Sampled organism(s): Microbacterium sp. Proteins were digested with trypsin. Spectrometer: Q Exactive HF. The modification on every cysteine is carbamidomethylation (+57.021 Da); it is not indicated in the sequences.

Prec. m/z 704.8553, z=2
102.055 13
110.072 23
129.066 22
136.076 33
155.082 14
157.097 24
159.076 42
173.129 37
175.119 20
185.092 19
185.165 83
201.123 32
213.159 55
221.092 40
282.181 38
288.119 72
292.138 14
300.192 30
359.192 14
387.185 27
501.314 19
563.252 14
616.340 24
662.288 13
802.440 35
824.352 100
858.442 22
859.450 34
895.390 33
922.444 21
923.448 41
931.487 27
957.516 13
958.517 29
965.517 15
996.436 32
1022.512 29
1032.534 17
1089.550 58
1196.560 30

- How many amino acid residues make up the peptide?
  14 residues in total.

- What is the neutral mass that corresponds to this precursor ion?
  1407.696 Da, the result of (m/z minus 1.00728) times 2.

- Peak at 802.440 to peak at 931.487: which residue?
  The gap comes to 129.047. The residue that fits is glutamate (E), residue mass 129.043.

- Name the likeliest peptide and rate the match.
  YGVGTESVDLAAAR (99%)

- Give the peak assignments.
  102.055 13 immonium E
110.072 23 ?
129.066 22 ?
136.076 33 immonium Y
155.082 14 ?
157.097 24 ?
159.076 42 ?
173.129 37 ?
175.119 20 y1
185.092 19 ?
185.165 83 ?
201.123 32 ?
213.159 55 ?
221.092 40 b2
282.181 38 ?
288.119 72 GTE internal
292.138 14 ?
300.192 30 ?
359.192 14 ?
387.185 27 VGTE internal
501.314 19 y5
563.252 14 ?
616.340 24 y6
662.288 13 ?
802.440 35 y8
824.352 100 ?
858.442 22 ?
859.450 34 ?
895.390 33 ?
922.444 21 ?
923.448 41 ?
931.487 27 y9
957.516 13 ?
958.517 29 ?
965.517 15 ?
996.436 32 ?
1022.512 29 ?
1032.534 17 y10
1089.550 58 y11
1196.560 30 ?
Probably mixed in: VLSLTAPGHVGDQD/2 at m/z 704.86, with 213.159 (b2); 300.192 (b3); 824.352 (y8); 895.390 (y9); 996.436 (y10); 1196.560 (y12)